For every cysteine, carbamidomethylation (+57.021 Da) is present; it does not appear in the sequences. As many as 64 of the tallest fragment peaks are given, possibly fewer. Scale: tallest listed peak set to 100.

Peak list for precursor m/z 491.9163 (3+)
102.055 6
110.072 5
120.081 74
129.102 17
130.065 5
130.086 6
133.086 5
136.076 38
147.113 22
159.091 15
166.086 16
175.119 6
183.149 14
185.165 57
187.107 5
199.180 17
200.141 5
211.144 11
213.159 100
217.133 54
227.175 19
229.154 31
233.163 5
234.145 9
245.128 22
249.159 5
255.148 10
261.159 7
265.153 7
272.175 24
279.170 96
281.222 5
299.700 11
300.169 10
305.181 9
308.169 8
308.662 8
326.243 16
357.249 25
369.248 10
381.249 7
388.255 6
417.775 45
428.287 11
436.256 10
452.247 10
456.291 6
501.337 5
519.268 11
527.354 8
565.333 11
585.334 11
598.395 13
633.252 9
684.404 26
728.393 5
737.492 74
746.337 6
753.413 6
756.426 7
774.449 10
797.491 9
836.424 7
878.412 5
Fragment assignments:
120.081,imm(F)
136.076,imm(Y)
147.113,y1
129.102,y1-18
565.333,y5
452.247,y4
234.145,y2
633.252,b5
305.181,y3
746.337,b6
130.086,y1-17
102.055,imm(E)
728.393,y6
Best hit: KEDMELYLFASK
Reliability: high, 95%
Modified residues: none
Calculated mass: 1472.7221 Da
Intensity explained: 20%
Backbone bonds with an ion: 7 of 11
Neutral mass: 1472.727 Da

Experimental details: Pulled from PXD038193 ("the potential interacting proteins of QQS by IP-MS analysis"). The sample analysed here came from Arabidopsis thaliana. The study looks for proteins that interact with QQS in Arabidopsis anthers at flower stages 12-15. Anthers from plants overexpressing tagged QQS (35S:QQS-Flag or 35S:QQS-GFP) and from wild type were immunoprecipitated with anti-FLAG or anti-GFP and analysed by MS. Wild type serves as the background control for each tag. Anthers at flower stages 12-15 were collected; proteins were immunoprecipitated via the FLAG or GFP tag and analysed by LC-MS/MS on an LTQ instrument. Sample conditions: material: anthers; time: flower stage 12-15; genotype: wild type; extract: anti-FLAG immunoprecipitation. Protein digestion was performed with trypsin. Fragment spectra were generated by HCD and measured on LTQ.